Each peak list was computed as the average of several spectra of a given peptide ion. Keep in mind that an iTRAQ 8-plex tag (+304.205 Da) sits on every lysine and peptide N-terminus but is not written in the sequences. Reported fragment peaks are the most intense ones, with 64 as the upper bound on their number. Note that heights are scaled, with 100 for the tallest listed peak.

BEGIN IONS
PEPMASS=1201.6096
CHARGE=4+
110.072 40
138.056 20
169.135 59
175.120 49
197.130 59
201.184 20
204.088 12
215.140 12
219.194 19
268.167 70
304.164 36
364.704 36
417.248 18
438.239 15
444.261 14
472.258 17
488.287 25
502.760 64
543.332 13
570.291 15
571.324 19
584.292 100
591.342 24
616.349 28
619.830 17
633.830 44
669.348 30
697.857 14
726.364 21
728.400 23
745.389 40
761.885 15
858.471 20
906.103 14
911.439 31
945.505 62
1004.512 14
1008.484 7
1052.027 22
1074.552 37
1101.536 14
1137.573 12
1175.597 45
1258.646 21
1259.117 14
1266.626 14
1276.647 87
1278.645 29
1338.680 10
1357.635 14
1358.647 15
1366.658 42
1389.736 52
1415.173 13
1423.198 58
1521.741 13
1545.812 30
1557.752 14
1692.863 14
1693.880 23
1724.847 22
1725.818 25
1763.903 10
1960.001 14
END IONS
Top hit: GGTAHFEYVAGGASNGLAHVAQDSEIPVAFGVLTTESIEQAIER
Reliability: 0.99
Mods: only the fixed ones
Cleavages seen: 26 of 43
Species: Escherichia coli
Stretches of unproven order: G1-A4, S14-I26, P27-V28, G31-V32
Matched peaks:
110.072 → imm H
169.135 → internal-PV-CO
175.120 → y(1)
197.130 → internal-PV
215.140 → internal-LT
268.167 → internal-PVA
304.164 → y(2)
364.704 → b(5)²⁺
417.248 → y(3)
438.239 → b(6)²⁺
472.258 → internal-PVAFG
488.287 → y(4)
502.760 → b(7)²⁺
571.324 → internal-PVAFGV
584.292 → b(8)²⁺
591.342 → b(4)
616.349 → y(5)
633.830 → b(9)²⁺
669.348 → b(10)²⁺
697.857 → b(11)²⁺
726.364 → b(12)²⁺
728.400 → b(5)
745.389 → y(6)
761.885 → b(13)²⁺
858.471 → y(7)
945.505 → y(8)
1004.512 → b(7)
1074.552 → y(9)
1175.597 → y(10)
1258.646 → y(11)-H2O
1266.626 → b(9)
1276.647 → y(11)
1357.635 → b(25)-NH3²⁺
1389.736 → y(12)
1545.812 → y(14)
1692.863 → y(15)
1693.880 → y(15) M+1
1724.847 → y(34)-H2O²⁺
1763.903 → y(16)
1960.001 → y(18)

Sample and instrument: Sample origin: Escherichia coli. Which fragmentation method? HCD.